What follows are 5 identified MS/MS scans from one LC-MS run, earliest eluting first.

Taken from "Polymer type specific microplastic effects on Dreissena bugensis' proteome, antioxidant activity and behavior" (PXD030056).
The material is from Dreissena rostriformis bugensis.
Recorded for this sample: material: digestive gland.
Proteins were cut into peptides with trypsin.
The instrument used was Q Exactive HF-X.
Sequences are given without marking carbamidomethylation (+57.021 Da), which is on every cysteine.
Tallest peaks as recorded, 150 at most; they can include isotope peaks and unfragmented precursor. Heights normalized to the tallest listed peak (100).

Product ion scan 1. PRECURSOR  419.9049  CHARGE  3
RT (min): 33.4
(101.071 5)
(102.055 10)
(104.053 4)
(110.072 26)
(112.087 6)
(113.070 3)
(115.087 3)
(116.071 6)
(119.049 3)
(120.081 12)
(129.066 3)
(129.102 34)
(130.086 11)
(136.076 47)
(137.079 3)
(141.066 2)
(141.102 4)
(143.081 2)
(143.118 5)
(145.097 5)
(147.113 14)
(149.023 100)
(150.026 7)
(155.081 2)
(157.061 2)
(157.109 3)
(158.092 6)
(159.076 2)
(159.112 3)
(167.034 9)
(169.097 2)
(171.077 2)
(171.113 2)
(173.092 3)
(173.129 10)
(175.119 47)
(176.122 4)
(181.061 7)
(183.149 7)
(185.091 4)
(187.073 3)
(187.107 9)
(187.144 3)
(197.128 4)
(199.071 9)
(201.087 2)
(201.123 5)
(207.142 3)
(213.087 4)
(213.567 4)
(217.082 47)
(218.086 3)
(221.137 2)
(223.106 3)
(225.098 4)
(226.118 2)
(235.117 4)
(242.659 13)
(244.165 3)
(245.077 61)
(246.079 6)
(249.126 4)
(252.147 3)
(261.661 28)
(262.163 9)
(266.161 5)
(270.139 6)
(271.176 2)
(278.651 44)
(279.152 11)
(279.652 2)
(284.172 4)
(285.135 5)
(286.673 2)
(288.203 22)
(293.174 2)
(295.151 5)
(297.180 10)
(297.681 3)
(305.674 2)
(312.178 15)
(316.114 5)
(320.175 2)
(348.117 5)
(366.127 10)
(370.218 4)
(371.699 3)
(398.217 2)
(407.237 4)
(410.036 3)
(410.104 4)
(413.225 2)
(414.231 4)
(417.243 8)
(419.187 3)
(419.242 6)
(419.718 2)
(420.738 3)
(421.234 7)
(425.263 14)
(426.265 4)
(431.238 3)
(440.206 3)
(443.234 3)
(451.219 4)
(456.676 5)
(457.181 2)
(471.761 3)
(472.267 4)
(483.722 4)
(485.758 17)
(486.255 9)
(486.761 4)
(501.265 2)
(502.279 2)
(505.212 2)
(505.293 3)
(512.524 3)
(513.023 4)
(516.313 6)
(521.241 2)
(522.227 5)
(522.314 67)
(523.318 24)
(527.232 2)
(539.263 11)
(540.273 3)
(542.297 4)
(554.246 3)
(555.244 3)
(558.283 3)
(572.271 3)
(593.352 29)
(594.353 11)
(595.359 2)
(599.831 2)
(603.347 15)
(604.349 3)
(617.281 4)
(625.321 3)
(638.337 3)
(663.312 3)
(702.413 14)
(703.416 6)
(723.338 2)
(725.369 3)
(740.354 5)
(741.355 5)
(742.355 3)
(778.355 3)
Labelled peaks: y1 175.119, y2 288.203, y3 417.243, y4 516.313, y5 603.347, y6 702.413, b2++ 157.109, b3++ 221.137, b4++ 278.651, b6++ 371.699, b8++ 485.758, b9++ 542.297, y1-NH3 158.092, y2-NH3 271.176, y5-H2O++ 293.174, b4-NH3 539.263, b4-NH3++ 270.139, b5-NH3 638.337, b6-NH3 725.369, parent-NH3+++ 414.231, imm(Q) 101.071, imm(E) 102.055, imm(R-NH3) 112.087, y1 iso1 176.122, b4++ iso1 279.152, b4++ iso2 279.652, b8++ iso1 486.255, b8++ iso2 486.761, y5 iso1 604.349, y6 iso1 703.416
Match: RRQDVSVELR
Probability correct: 99%
Next best: none
PTMs: none
Elemental formula: C51H92N20O17
Order not shown by the fragments: none

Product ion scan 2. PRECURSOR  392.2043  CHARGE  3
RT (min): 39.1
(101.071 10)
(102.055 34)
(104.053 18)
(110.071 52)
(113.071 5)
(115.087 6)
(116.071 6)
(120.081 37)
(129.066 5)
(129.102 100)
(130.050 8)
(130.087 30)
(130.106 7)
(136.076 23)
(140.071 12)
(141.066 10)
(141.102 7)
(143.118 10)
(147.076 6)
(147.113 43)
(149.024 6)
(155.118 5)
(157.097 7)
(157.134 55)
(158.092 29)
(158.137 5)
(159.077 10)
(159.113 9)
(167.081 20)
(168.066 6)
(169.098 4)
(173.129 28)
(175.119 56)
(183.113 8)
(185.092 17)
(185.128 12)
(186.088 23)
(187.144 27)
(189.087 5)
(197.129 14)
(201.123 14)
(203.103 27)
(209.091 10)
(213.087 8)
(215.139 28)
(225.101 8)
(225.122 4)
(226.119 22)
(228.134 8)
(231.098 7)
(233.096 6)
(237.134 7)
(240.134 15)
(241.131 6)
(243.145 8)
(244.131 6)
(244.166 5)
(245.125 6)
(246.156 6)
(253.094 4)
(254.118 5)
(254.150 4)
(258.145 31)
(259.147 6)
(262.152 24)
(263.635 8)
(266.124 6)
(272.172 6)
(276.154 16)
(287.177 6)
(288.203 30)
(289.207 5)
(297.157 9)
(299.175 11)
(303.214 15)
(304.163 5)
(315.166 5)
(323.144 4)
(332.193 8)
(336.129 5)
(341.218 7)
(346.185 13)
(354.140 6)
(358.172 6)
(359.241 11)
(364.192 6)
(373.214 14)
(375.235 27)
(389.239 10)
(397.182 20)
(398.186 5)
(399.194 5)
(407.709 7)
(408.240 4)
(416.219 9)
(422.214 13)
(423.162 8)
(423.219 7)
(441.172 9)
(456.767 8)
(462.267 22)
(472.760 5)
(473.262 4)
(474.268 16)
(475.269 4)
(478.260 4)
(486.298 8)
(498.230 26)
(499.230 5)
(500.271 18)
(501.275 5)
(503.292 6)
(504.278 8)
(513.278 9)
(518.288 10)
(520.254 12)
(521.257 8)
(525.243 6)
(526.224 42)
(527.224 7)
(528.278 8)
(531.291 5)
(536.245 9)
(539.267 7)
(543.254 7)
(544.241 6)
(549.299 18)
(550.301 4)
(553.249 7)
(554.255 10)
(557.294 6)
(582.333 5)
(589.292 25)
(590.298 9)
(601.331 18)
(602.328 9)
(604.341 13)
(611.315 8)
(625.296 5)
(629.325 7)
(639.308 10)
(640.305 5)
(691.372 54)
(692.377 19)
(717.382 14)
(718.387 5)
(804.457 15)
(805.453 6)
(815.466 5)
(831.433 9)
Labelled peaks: y1 175.119, y2 246.156, y3 359.241, y4 474.268, y5 589.292, y6 717.382, y7 831.433, y7++ 416.219, y8++ 472.760, b2 231.098, y1-NH3 158.092, y7-NH3++ 407.709, y9-H2O++ 528.278, b2-H2O 213.087, a2 203.103, imm(E) 102.055, y8++ iso1 473.262, y4 iso1 475.269, y5 iso1 590.298, y6 iso1 718.387
Match: TEINKDDLAR
Probability correct: 90%
Next best: none
PTMs: none
Elemental formula: C48H83N15O19
Protein: AAA+ ATPase domain-containing protein (DPMN_169694, A0A9D4DVQ0)
Order not shown by the fragments: T1-E2

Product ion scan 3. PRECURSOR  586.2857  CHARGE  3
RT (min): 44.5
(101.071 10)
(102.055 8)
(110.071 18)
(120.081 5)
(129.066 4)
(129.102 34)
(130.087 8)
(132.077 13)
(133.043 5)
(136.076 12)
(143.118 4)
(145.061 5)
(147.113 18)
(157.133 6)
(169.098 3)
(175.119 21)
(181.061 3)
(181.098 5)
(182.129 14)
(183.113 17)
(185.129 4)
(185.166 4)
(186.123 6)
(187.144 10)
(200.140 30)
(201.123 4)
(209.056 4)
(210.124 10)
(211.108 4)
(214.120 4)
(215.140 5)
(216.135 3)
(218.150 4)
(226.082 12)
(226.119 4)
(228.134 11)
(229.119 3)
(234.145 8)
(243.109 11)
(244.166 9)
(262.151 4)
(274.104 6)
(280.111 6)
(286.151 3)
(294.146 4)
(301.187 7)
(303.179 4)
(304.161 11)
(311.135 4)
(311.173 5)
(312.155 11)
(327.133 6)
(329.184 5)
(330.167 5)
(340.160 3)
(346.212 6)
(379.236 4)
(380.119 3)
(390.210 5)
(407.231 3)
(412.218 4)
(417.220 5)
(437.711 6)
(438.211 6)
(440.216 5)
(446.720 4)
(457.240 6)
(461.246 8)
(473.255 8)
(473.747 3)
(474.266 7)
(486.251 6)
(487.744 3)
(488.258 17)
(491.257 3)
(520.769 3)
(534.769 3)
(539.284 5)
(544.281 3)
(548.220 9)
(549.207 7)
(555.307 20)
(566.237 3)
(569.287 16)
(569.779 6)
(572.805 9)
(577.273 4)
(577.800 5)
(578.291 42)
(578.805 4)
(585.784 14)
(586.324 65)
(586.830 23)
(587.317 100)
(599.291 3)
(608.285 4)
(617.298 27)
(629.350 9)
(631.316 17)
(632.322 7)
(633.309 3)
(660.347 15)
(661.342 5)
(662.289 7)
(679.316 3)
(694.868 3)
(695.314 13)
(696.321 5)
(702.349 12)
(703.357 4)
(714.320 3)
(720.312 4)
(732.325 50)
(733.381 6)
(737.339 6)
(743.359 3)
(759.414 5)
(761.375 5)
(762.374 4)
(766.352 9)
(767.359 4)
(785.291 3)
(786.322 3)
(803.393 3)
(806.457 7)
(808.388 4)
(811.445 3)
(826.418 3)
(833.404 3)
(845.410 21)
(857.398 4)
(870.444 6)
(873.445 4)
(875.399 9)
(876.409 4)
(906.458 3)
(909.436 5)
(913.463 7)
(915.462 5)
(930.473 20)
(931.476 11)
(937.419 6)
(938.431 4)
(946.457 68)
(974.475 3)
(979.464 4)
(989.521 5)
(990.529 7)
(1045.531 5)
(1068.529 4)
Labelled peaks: y1 175.119, y2 303.179, y4 461.246, y5 608.285, y6 695.314, y7 766.352, y9 979.464, b2 243.109, b5 566.237, b6 679.316, b6++ 340.160, b8++ 446.720, y2-NH3 286.151, y5-CH4SO 544.281, y6-CH4SO 631.316, y7-CH4SO 702.349, y9-CH4SO 915.462, b2-NH3 226.082, b5-H2O 548.220, b5-NH3 549.207, b6-NH3 662.289, b8-NH3 875.399, b8-H2O++ 437.711, b9-NH3 974.475, b9-NH3++ 487.744, a1 101.071, imm(E) 102.055, imm(H) 110.071, b8-H2O++ iso1 438.211, y6-CH4SO iso1 632.322, y6 iso1 696.321, y7-CH4SO iso1 703.357, y7 iso1 767.359, b8-NH3 iso1 876.409
Match: QNEGHIVNVASM[+15.9949]SAQR
Probability correct: 90%
Next best: none
PTMs: oxidation on M12
Elemental formula: C70H117N25O26S
Protein: Short-chain dehydrogenase/reductase 3 (DPMN_072028, A0A9D3Z7U1)
Order not shown by the fragments: Q1-N2, E3-H5, S13-A14

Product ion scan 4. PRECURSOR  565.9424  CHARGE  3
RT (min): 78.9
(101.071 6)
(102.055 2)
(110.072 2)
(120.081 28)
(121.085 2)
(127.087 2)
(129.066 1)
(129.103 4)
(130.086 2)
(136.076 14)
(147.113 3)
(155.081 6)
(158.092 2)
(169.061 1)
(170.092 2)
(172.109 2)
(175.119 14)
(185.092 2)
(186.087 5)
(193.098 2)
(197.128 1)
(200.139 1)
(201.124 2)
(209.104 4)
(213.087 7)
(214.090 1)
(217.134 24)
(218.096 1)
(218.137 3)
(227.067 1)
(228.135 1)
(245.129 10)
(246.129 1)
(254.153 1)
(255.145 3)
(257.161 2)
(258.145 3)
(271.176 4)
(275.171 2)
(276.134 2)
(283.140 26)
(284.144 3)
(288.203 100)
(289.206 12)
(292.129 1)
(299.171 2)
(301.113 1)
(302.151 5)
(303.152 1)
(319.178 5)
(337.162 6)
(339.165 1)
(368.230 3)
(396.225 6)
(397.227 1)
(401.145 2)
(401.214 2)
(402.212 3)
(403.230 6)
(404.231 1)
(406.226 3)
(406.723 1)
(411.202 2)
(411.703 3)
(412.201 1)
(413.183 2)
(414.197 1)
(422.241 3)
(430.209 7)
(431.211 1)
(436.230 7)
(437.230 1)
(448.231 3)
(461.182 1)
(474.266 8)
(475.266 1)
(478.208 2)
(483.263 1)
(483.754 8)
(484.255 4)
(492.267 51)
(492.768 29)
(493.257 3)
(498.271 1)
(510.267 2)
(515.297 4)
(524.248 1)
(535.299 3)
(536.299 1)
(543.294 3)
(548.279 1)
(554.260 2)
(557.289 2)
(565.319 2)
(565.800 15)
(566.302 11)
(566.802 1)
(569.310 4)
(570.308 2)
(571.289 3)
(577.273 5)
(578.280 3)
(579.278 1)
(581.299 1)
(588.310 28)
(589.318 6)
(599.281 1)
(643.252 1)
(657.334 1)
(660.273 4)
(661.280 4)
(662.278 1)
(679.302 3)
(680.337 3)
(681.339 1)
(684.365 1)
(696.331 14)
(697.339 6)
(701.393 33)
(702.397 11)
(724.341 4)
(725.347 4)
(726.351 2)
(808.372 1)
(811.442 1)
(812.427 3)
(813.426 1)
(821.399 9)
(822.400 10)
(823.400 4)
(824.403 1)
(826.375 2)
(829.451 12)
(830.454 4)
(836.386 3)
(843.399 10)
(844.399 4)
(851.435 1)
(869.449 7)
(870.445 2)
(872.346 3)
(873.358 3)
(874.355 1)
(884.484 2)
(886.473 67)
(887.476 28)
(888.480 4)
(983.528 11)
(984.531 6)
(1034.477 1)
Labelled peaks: y1 147.113, y2 275.171, y3 422.241, y4 569.310, y11++ 680.337, b2 209.104, b3 337.162, b4 436.230, b5 535.299, b8 836.386, y1-H2O 129.103, y1-NH3 130.086, y2-H2O 257.161, y2-NH3 258.145, y3-H2O 404.231, y6-NH3 843.399, imm(Q) 101.071, imm(E) 102.055, imm(H) 110.072, imm(F) 120.081, imm(Y) 136.076, imm(F) iso1 121.085, b4 iso1 437.230, b5 iso1 536.299, y4 iso1 570.308, y6-NH3 iso1 844.399
Match: AHQVVEDGYQFFQK
Probability correct: 90%
Next best: none
PTMs: none
Elemental formula: C78H110N20O23
Protein: Serine/threonine-protein phosphatase (DPMN_024906, A0A9D4LNB8)
Order not shown by the fragments: A1-H2, E6-G8, Y9-Q10
Probable second peptide in the scan: FPGQLNADLR [z=2] - y1 175.119, b2 245.129, y2 288.203, b3 302.151, y3 403.230, b4 430.209, y4 474.266, b5 543.294, y5 588.310, b6 657.334, y6 701.393, y7 829.451, y8 886.473, y9 983.528

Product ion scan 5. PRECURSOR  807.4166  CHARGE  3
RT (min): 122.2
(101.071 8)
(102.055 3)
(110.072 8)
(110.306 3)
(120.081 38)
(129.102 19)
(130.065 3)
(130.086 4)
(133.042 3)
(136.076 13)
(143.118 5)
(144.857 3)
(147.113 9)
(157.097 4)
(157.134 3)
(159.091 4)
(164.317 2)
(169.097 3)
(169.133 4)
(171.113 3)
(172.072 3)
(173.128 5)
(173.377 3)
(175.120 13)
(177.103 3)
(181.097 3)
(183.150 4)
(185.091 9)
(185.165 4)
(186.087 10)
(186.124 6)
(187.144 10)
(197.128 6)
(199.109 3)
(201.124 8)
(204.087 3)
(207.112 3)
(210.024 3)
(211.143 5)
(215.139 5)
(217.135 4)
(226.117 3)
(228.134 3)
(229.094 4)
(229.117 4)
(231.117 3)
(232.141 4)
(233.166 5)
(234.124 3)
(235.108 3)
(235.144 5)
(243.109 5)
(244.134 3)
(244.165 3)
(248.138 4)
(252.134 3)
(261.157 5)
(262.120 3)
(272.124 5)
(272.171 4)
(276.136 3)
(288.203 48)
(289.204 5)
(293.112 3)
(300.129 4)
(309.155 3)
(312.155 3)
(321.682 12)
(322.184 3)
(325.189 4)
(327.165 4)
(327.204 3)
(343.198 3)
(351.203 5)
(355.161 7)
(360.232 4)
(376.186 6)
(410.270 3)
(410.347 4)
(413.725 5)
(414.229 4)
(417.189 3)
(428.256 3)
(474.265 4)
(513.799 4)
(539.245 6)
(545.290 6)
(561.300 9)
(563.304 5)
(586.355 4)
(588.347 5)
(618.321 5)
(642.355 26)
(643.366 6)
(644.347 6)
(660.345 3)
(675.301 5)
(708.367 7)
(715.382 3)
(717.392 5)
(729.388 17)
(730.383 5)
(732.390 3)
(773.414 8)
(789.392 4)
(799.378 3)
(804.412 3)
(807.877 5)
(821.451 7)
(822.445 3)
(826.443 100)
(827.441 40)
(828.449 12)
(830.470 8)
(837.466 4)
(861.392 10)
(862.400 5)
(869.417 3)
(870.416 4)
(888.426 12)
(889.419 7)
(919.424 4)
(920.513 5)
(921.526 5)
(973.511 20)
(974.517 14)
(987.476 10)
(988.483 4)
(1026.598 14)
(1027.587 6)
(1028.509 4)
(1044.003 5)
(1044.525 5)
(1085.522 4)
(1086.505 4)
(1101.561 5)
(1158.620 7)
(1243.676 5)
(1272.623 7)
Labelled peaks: y1 175.120, y2 288.203, y4 474.265, y6 642.355, y6++ 321.682, y7 729.388, y8 826.443, y8++ 413.725, y9 973.511, y10 1101.561, y13 1272.623, y20++ 1044.525, b5 561.300, b6 708.367, b7 821.451, b8 920.513, b13++ 660.345, b7-NH3 804.412, b15-NH3++ 789.392, a2 177.103, int PS-CO 157.097, int PA 169.097, int NG 172.072, int PS 185.091, int GQ 186.087, int GK 186.124, int LD-CO 201.124, int NN 229.094, int LD 229.117, int FL-CO 233.166, int GGQ 243.109, int FL 261.157, int GGGQ 300.129, int SPAA 327.165, int LVN 327.204, int PAAD 355.161, int LDF 376.186, int PSPAAD 539.245, imm(Q) 101.071, imm(F) 120.081, y2 iso1 289.204, y6++ iso1 322.184, y8++ iso1 414.229, y8 iso1 827.441, y8 iso2 828.449, y9 iso1 974.517
Match: FGKLDFLVNNGGGQFPSPAADIR
Probability correct: 99%
Next best: none
PTMs: none
Elemental formula: C110H166N30O32
Protein: Peroxisomal trans-2-enoyl-CoA reductase (DPMN_075365, A0A9D3YKC5)
Order not shown by the fragments: F1-K3, L4-D5, P18-A19, A20-D21